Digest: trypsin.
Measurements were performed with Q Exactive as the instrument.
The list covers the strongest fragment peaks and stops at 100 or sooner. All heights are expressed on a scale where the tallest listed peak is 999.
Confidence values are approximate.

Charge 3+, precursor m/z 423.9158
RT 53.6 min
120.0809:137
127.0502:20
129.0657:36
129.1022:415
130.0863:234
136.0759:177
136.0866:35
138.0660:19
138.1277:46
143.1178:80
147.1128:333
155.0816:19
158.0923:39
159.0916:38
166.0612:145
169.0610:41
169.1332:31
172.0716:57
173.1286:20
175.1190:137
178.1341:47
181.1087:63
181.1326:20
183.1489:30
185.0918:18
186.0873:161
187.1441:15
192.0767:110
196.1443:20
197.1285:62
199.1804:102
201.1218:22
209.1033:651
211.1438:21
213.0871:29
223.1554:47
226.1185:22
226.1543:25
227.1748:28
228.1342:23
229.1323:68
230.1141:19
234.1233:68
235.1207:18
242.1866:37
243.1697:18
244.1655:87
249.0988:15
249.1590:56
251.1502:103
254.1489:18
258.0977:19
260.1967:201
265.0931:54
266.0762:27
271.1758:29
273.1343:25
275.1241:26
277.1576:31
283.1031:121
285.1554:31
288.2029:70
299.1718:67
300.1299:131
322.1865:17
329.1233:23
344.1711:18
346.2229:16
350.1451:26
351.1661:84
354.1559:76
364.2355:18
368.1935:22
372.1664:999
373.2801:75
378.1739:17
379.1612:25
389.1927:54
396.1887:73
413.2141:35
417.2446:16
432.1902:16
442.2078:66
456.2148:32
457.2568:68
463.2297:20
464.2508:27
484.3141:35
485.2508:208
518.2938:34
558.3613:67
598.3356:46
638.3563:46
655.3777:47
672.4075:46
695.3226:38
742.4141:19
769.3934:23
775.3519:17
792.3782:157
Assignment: AHYILNGQILK, probability 99%
Mods: none | Elemental formula: C59H96N16O15 | Calculated monoisotopic mass: 1268.7241 Da | Intensity explained: 61% | Bond coverage: 9 of 10 | Precursor neutral mass: 1268.726 Da
Matched peaks: 129.10 y1-H2O | 130.09 y1-NH3 | 136.08 imm(Y) | 147.11 y1 | 158.09 int. GQ-CO | 172.07 int. NG | 181.11 a2 | 186.09 int. GQ | 187.14 y3^2 | 199.18 int. IL-CO | 209.10 b2 | 227.17 int. IL | 228.13 int. LN | 234.12 b4-H2O^2 | 242.19 y2-H2O | 243.17 y2-NH3 | 260.20 y2 | 285.16 int. LNG | 299.17 int. GQI | 300.13 int. NGQ | 344.17 a3 | 354.16 b3-H2O | 372.17 b3 | 373.28 y3 | 413.21 int. LNGQ | 457.26 a4 | 484.31 y4-NH3 | 485.25 b4 | 558.36 y5 | 598.34 b5 | 655.38 y6-NH3 | 672.41 y6 | 769.39 b7